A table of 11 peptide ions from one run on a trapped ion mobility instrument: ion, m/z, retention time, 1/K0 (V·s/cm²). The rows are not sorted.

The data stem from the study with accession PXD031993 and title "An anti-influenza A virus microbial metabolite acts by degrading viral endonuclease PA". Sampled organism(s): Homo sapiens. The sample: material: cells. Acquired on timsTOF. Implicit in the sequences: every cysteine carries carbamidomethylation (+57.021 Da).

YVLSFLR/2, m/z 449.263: 59.7 min, 1/K0 0.824
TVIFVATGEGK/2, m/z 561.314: 36.5 min, 1/K0 0.889
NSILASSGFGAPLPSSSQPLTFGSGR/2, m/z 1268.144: 72.3 min, 1/K0 1.300
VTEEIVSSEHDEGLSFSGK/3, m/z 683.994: 36.6 min, 1/K0 0.881
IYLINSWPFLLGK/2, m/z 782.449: 88.3 min, 1/K0 1.048
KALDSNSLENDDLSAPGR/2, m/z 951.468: 26.8 min, 1/K0 1.134
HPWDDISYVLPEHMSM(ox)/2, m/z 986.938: 65.7 min, 1/K0 1.169
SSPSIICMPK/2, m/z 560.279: 37.8 min, 1/K0 0.889
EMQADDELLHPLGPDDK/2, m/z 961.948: 45.4 min, 1/K0 1.194
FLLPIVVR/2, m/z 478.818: 74.3 min, 1/K0 0.848
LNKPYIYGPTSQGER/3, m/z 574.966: 23.4 min, 1/K0 0.822